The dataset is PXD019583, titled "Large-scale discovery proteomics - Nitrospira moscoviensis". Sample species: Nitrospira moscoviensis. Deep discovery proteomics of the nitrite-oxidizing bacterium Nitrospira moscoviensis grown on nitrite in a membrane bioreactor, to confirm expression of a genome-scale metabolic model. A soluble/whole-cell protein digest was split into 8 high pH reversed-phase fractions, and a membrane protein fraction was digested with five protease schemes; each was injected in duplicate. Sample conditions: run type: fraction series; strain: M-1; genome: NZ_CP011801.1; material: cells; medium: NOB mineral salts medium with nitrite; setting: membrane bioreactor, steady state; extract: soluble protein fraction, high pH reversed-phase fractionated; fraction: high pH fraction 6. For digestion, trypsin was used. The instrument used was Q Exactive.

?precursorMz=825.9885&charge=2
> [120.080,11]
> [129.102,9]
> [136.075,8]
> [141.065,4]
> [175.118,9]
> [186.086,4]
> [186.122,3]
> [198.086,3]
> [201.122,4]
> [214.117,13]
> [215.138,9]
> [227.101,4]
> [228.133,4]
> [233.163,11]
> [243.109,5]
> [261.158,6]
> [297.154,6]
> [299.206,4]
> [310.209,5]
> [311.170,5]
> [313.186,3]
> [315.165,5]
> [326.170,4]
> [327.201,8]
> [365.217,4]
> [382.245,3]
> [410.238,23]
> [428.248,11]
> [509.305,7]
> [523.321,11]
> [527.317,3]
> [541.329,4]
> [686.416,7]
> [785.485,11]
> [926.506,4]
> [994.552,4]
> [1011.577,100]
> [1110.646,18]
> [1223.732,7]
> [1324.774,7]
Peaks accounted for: [(175.118, "y1"), (686.416, "y6"), (785.485, "y7"), (1011.577, "y9"), (1110.646, "y10"), (1223.732, "y11"), (1324.774, "y12"), (214.117, "b3"), (327.201, "b4"), (428.248, "b5"), (541.329, "b6"), (994.552, "y9-NH3"), (410.238, "b5-H2O"), (523.321, "b6-H2O"), (186.122, "a3"), (299.206, "a4"), (201.122, "internal SL"), (215.138, "internal IT"), (227.101, "internal PE"), (310.209, "internal LVP"), (326.170, "internal VPE")]
Putative peptide: GGVITLVPEVPLTSLR
Reliability: 0.99
Chemical formula: C75H131N19O22
Calculated monoisotopic mass: 1649.9716 Da
Error: -5.5 ppm
Bond coverage: 8 of 15
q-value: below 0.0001
Taxon: Nitrospira moscoviensis
Precursor neutral mass: 1649.962 Da
Residues whose order the peaks leave open: G1-V3, P8-E9, P11-L15